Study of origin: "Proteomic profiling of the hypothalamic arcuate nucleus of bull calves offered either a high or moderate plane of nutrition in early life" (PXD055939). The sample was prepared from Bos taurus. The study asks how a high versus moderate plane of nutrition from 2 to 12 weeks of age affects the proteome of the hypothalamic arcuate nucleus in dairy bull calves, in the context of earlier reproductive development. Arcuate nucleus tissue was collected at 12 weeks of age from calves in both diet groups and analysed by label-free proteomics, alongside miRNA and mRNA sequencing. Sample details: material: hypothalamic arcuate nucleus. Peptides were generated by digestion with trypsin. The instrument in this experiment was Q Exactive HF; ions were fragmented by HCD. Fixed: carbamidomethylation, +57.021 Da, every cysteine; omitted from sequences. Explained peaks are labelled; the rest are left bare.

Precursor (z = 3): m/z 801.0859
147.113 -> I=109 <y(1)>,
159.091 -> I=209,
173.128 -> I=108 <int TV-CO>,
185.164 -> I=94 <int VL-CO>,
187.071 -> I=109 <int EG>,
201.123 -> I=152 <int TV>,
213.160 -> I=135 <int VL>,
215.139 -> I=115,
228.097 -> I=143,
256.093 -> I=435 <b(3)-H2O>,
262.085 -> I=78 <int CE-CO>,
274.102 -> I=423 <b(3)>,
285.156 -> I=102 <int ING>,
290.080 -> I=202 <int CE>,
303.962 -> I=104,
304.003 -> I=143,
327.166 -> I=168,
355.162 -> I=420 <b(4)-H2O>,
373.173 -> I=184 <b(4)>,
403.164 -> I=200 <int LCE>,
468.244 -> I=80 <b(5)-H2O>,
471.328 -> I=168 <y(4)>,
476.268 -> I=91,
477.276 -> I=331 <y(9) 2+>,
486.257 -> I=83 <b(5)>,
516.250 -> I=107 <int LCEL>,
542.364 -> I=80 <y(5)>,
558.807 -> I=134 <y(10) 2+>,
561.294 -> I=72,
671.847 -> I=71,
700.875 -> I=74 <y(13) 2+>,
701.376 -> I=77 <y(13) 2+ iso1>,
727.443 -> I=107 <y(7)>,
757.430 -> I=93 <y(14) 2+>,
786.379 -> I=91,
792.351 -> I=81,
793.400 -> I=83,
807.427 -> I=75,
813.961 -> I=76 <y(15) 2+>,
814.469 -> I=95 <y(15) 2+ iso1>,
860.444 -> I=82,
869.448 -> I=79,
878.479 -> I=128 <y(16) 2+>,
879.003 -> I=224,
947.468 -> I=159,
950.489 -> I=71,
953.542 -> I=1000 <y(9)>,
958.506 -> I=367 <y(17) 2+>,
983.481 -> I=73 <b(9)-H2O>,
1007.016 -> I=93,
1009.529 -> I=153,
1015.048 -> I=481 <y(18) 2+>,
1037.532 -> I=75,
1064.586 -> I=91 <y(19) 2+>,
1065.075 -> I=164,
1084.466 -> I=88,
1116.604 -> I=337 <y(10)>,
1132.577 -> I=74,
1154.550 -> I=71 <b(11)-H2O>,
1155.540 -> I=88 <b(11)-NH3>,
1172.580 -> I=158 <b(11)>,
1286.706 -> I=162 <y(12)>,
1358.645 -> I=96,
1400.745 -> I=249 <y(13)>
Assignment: DGTVLCELINGLYPEGQAPVKK
Probability: 99%
Calculated monoisotopic mass: 2400.2359 Da
Precursor mass error: -0.0 ppm
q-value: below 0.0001
Neutral mass: 2400.236 Da
Residues the ladder does not order: D1-T3, P14-E15, G16-Q17, P19-K21